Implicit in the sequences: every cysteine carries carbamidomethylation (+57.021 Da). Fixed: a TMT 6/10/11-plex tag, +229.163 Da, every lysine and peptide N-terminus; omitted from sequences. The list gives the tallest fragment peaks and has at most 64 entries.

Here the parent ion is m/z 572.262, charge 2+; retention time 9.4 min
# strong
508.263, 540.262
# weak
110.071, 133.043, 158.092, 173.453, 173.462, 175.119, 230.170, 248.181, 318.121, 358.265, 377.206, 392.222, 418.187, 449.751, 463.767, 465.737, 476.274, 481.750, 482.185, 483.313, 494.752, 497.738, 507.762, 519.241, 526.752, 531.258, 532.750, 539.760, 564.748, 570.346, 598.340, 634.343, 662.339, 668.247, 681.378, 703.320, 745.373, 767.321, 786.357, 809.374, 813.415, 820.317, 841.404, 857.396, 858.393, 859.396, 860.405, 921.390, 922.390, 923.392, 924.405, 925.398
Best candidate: M(ox)VADM(ox)CR (confidence 90%)
Modified residues: oxidation on M1 and oxidation on M5 | Share of listed intensity explained: 45% | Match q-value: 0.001 | Source protein: Proteasome activator complex subunit 4 (PSME4, Q14997) | Taxon: Homo sapiens | Observed mass: 1142.509 Da
Identified fragments: 133.043 (immonium C(cam)), 158.092 (y(1)-17), 175.119 (y(1)), 230.170 (whole tag), 318.121 (y(2)-17), 377.206 (b(1)), 418.187 (y(3)-64), 476.274 (b(2)), 482.185 (y(3)), 483.313 (b(3)-64), 540.262 (precursor-64^2+), 598.340 (b(4)-64), 634.343 (a(4)), 662.339 (b(4)), 668.247 (y(5)), 703.320 (y(6)-64), 745.373 (b(5)-64), 767.321 (y(6)), 809.374 (b(5))

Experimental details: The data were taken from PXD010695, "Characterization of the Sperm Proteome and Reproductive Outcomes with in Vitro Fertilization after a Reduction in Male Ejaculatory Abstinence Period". The sample comes from Homo sapiens. The sample: material: sperm from semen; clinical group: normal. Proteolytic enzyme: trypsin. MS/MS on Orbitrap Fusion, fragmentation by HCD.